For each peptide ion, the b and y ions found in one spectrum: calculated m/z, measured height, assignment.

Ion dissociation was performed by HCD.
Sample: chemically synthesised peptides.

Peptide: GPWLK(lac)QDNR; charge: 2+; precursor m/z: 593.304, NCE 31
155.081  100 <b2+> / 175.119  75 <y1+> / 289.162  78 <y2+> / 341.161  89 <b3+> / 366.685  4 <y5++> / 404.189  20 <y3+> /
449.227  3 <b7++> / 454.245  16 <b4+> / 516.267  8 <y7++> / 532.247  50 <y4+> / 654.361  5 <b5+> / 732.363  94 <y5+> /
845.448  87 <y6+> / 897.446  1 <b7+> / 1031.527  21 <y7+>

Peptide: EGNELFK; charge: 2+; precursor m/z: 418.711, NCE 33
147.113  99 <y1+> / 187.071  3 <b2+> / 294.181  100 <y2+> / 301.114  11 <b3+> / 407.265  28 <y3+> / 536.308  11 <y4+> /
650.351  6 <y5+> / 707.372  11 <y6+>

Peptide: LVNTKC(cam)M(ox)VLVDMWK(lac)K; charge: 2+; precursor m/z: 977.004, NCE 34
147.113  51 <y1+> / 213.160  21 <b2+> / 327.203  19 <b3+> / 347.229  28 <y2+> / 428.250  18 <b4+> / 664.349  34 <y4+> /
779.376  58 <y5+> / 878.444  100 <y6+> / 991.528  62 <y7+>

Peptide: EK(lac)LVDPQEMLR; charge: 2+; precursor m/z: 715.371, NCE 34
175.119  10 <y1+> / 288.203  3 <y2+> / 330.166  21 <b2+> / 387.202  3 <y6++> / 419.243  4 <y3+> / 443.250  9 <b3+> /
548.286  3 <y4+> / 571.774  1 <b9++> / 676.345  3 <y5+> / 773.397  100 <y6+> / 888.424  26 <y7+> / 987.493  21 <y8+> /
1100.577  26 <y9+> / 1142.540  1 <b9+>

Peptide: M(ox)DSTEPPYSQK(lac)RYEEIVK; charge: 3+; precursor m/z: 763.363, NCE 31
147.113  7 <y1+> / 246.181  8 <y2+> / 263.070  29 <b2+> / 350.102  9 <b3+> / 359.265  4 <y3+> / 451.149  2 <b4+> /
488.308  3 <y4+> / 580.192  2 <b5+> / 617.350  1 <y5+> / 676.364  3 <y10++> / 757.896  1 <y11++> / 806.422  6 <y12++> /
854.949  100 <y13++> / 919.470  5 <y14++> / 936.515  2 <y7+> / 965.412  1 <b15++> / 969.994  8 <y15++> / 1013.510  9 <y16++> /
1021.954  1 <b16++> / 1071.023  1 <y17++> / 1351.722  2 <y10+> / 1611.838  1 <y12+> / 1708.891  1 <y13+>

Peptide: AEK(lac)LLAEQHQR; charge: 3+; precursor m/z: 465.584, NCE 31
175.119  52 <y1+> / 201.087  77 <b2+> / 220.622  8 <y3++> / 284.651  6 <y4++> / 303.178  32 <y2+> / 349.172  10 <y5++> /
384.691  67 <y6++> / 401.203  53 <b3+> / 440.236  44 <y3+> / 441.233  100 <y7++> / 478.258  5 <b8++> / 497.775  87 <y8++> /
514.287  10 <b4+> / 568.295  43 <y4+> / 597.833  65 <y9++> / 627.371  9 <b5+> / 662.354  12 <y10++> / 697.338  51 <y5+> /
698.408  4 <b6+> / 768.375  82 <y6+> / 827.451  1 <b7+> / 881.459  61 <y7+> / 994.543  17 <y8+>

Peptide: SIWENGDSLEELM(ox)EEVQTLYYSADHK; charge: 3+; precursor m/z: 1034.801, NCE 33
147.113  52 <y1+> / 201.123  100 <b2+> / 284.172  95 <y2+> / 399.199  29 <y3+> / 470.236  44 <y4+> / 557.268  42 <y5+> /
720.331  65 <y6+> / 883.394  94 <y7+> / 996.479  49 <y8+> / 1097.526  68 <y9+> / 1208.547  68 <y20++> / 1225.585  40 <y10+> /
1453.696  30 <y12+>

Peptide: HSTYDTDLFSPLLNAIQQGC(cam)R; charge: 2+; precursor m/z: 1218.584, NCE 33
175.119  69 <y1+> / 225.098  100 <b2+> / 392.171  26 <y3+> / 489.209  31 <b4+> / 604.236  37 <b5+> / 820.311  53 <b7+> /
933.395  30 <b8+> / 946.452  35 <y8+> / 1059.536  25 <y9+> / 1172.620  22 <y10+> / 1269.673  79 <y11+> / 1356.705  48 <y12+> /
1503.774  31 <y13+> / 1616.858  22 <y14+>

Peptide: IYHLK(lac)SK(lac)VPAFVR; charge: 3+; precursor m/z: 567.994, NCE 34
175.119  11 <y1+> / 274.187  2 <y2+> / 295.176  19 <y5++> / 414.214  13 <b3+> / 421.256  10 <y3+> / 492.293  12 <y4+> /
507.785  1 <b7++> / 527.298  7 <b4+> / 589.346  100 <y5+> / 688.414  6 <y6+> / 727.414  14 <b5+> / 814.446  11 <b6+> /
888.530  1 <y7+> / 975.562  1 <y8+> / 1014.562  8 <b7+> / 1113.630  2 <b8+>

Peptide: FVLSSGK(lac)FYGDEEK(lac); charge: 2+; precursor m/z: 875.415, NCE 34
247.144  100 <b2+> / 348.177  11 <y2+> / 360.228  11 <b3+> / 477.219  13 <y3+> / 592.246  12 <y4+> / 649.268  59 <y5+> /
652.288  25 <y10++> / 752.346  6 <y12++> / 812.331  52 <y6+> / 959.399  64 <y7+> / 1159.515  12 <y8+> / 1216.537  37 <y9+> /
1303.569  38 <y10+> / 1390.601  64 <y11+> / 1503.685  35 <y12+>

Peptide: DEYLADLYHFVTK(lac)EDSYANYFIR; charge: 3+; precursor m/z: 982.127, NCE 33
175.119  52 <y1+> / 245.077  100 <b2+> / 288.203  19 <y2+> / 408.140  43 <b3+> / 435.271  19 <y3+> / 592.261  9 <b5+> /
598.335  14 <y4+> / 712.378  36 <y5+> / 783.415  59 <y6+> / 946.478  57 <y7+> / 1033.510  60 <y8+> / 1119.547  12 <y17++> /
1120.495  17 <b9+> / 1148.537  58 <y9+> / 1177.060  9 <y18++> / 1212.579  9 <y19++> / 1267.563  21 <b10+> / 1277.580  43 <y10+> /
1366.631  27 <b11+> / 1477.696  12 <y11+> / 1578.743  32 <y12+> / 1824.880  10 <y14+>

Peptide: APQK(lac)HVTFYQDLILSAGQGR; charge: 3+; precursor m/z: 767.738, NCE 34
169.097  8 <b2+> / 175.119  15 <y1+> / 297.156  2 <b3+> / 360.199  2 <y3+> / 367.203  1 <b6++> / 401.233  1 <y8++> /
417.220  21 <y4+> / 417.727  3 <b7++> / 488.258  23 <y5+> / 491.261  4 <b8++> / 497.272  2 <b4+> / 572.793  6 <b9++> /
575.290  85 <y6+> / 634.331  7 <b5+> / 636.822  6 <b10++> / 688.374  100 <y7+> / 694.336  58 <b11++> / 733.399  14 <b6+> /
750.878  4 <b12++> / 784.907  1 <y14++> / 801.458  51 <y8+> / 834.441  11 <y15++> / 834.447  11 <b7+> / 914.542  12 <y9+> /
981.515  20 <b8+> / 1029.569  18 <y10+> / 1067.058  3 <y18++> / 1144.579  15 <b9+> / 1157.627  6 <y11+> / 1272.637  3 <b10+> /
1320.691  3 <y12+> / 1387.664  11 <b11+> / 1500.748  5 <b12+>

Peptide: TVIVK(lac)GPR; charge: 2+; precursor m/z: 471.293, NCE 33
175.119  6 <y1+> / 201.123  33 <b2+> / 265.158  1 <y4++> / 272.172  3 <y2+> / 314.207  6 <b3+> / 314.692  2 <y5++> /
329.193  17 <y3+> / 371.235  1 <y6++> / 413.276  3 <b4+> / 529.309  35 <y4+> / 628.378  45 <y5+> / 741.462  100 <y6+> /
840.530  2 <y7+>

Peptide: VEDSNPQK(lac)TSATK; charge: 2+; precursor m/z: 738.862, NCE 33
147.113  6 <y1+> / 229.118  25 <b2+> / 248.160  6 <y2+> / 319.198  4 <y3+> / 344.145  14 <b3+> / 406.230  9 <y4+> /
418.230  1 <y7++> / 431.177  5 <b4+> / 466.756  20 <y8++> / 507.277  18 <y5+> / 523.777  2 <y9++> / 545.220  5 <b5+> /
642.273  1 <b6+> / 707.393  14 <y6+> / 835.452  6 <y7+> / 932.505  100 <y8+> / 970.448  2 <b8+> / 1046.548  11 <y9+> /
1133.580  9 <y10+> / 1248.607  23 <y11+> / 1377.649  2 <y12+>